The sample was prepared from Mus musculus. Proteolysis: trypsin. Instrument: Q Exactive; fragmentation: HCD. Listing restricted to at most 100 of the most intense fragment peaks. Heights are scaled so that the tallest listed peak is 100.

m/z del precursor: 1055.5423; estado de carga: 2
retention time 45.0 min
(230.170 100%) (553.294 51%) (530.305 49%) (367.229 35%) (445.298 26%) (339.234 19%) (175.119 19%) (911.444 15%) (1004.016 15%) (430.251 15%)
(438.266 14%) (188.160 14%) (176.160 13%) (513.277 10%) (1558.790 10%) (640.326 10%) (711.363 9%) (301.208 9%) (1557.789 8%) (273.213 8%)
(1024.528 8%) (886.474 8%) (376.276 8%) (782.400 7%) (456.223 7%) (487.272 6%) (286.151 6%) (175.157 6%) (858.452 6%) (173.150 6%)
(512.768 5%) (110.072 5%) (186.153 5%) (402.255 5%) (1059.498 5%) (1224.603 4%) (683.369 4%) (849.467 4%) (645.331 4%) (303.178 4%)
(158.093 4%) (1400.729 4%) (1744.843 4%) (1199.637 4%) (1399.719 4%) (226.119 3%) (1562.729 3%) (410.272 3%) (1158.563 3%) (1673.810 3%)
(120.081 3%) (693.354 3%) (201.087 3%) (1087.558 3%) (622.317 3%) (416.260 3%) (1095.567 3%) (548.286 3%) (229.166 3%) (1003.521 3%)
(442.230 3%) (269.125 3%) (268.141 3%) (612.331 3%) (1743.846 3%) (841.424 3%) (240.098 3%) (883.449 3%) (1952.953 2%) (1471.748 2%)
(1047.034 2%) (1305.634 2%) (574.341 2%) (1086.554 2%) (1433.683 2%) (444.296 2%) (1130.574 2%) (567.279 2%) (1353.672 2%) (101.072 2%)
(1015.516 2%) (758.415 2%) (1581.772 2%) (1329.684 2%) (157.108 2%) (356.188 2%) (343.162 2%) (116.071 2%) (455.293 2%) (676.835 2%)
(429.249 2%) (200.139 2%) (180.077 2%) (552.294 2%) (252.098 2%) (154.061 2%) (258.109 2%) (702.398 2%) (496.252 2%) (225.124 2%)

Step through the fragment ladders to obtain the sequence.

The precursor sits at m/z 1055.5423 with charge 2+, so the neutral mass is 2109.070 Da.

y series, C-terminal end first, starting from the mass of water plus a proton (19.018):
y1 175.119: +156.101 = R
y2 303.178: +128.059 = Q
y3 416.260: +113.082 = L/I
y4 530.305: +114.045 = N
y5 645.331: +115.026 = D
y6 758.415: +113.084 = L/I
y7 886.474: +128.059 = Q
y8 1015.516: +129.042 = E
y9 1086.554: +71.038 = A
y10 1199.637: +113.083 = L/I
y12 1399.719: +200.082 = a gap that fits A + E (order open)
y14 1557.789: +158.070 = a gap that fits A + S, or G + T (order open)
y16 1743.846: +186.057 = a gap that fits A + D, or E + G (order open)
Gap between the last y ion and the whole peptide (MH+): 366.23 = H with the terminal +229.16

Reading from the N-terminal end, the b series starts at a proton (1.007):
b1 367.229: +366.222 = H with the terminal +229.16
b2 438.266: +71.037 = A
b3 553.294: +115.028 = D
b4 640.326: +87.032 = S
b5 711.363: +71.037 = A
b6 782.400: +71.037 = A
b7 911.444: +129.044 = E
b8 1024.528: +113.084 = L/I
b9 1095.567: +71.039 = A
b10 1224.603: +129.036 = E

It matches [TMT6plex]-HADSAAELAEQIDNLQR, which is 2109.065 Da by calculation. These steps cannot tell L from I.

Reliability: 99%
Interpreted peaks: 230.170: tag ion, 553.294: b3, 530.305: y4, 367.229: b1, 339.234: a1, 175.119: y1, 911.444: b7, 438.266: b2, 513.277: y4-NH3, 1558.790: y14 isotope, 640.326: b4, 711.363: b5, 1557.789: y14, 1024.528: b8, 886.474: y7, 782.400: b6, 286.151: y2-NH3, 512.768: b8++, 110.072: H immonium, 1224.603: b10, 683.369: a5, 645.331: y5, 303.178: y2, 158.093: y1-NH3, 1400.729: y12 isotope, 1744.843: y16 isotope, 1199.637: y10, 1399.719: y12, 410.272: a2, 693.354: b5-H2O, 201.087: internal AE, 1087.558: y9 isotope, 622.317: b4-H2O, 416.260: y3, 1095.567: b9, 548.286: b9++, 442.230: internal LAEQ, 612.331: a4, 1743.846: y16, 240.098: internal EQ-H2O, 883.449: a7, 1047.034: precursor-NH3++, 1086.554: y9, 101.072: Q immonium, 1015.516: y8, 758.415: y6, 157.108: y1-H2O, 343.162: internal IDN, 676.835: b11++, 258.109: internal EQ